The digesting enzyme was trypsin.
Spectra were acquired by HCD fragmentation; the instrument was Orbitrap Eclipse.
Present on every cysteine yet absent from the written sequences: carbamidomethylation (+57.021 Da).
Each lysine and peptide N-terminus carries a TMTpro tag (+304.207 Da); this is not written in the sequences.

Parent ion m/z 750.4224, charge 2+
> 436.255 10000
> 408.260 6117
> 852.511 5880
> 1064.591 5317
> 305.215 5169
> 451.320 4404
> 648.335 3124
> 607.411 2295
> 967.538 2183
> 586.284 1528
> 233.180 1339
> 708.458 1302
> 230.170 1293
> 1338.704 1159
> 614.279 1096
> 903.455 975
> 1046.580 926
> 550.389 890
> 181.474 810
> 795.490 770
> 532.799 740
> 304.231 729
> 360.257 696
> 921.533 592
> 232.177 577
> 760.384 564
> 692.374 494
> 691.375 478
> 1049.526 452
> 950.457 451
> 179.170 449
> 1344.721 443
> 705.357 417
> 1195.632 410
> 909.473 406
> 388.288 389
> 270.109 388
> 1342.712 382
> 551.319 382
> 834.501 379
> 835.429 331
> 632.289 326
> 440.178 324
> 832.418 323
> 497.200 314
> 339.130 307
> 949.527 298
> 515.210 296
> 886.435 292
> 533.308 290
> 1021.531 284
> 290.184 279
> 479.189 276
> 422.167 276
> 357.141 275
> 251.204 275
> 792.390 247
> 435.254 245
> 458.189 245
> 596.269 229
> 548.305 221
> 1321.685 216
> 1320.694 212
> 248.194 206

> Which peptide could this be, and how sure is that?
MPN[Deamidated]GSTGVK
Chance of being right: 99%

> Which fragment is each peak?
y1 = 451.320 | y2 = 550.389 | y3 = 607.411 | y4 = 708.458 | y5 = 795.490 | y6 = 852.511 | y7 = 967.538 | y8 = 1064.591 | y8^2 = 532.799 | b1 = 436.255 | b2 = 533.308 | b3 = 648.335 | b4 = 705.357 | b5 = 792.390 | b7 = 950.457 | b8 = 1049.526 | y6-H2O = 834.501 | y7-H2O = 949.527 | y8-H2O = 1046.580 | a1 = 408.260 | a8 = 1021.531 | int. PN[Deamidated]G = 270.109 | int. PN[Deamidated]GS = 357.141 | int. PN[Deamidated]GST = 458.189 | int. PN[Deamidated]GSTG = 515.210 | intact tag = 305.215

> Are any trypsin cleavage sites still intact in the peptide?
None were missed.

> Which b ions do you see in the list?
b1, b2, b3, b4, b5, b7 and b8.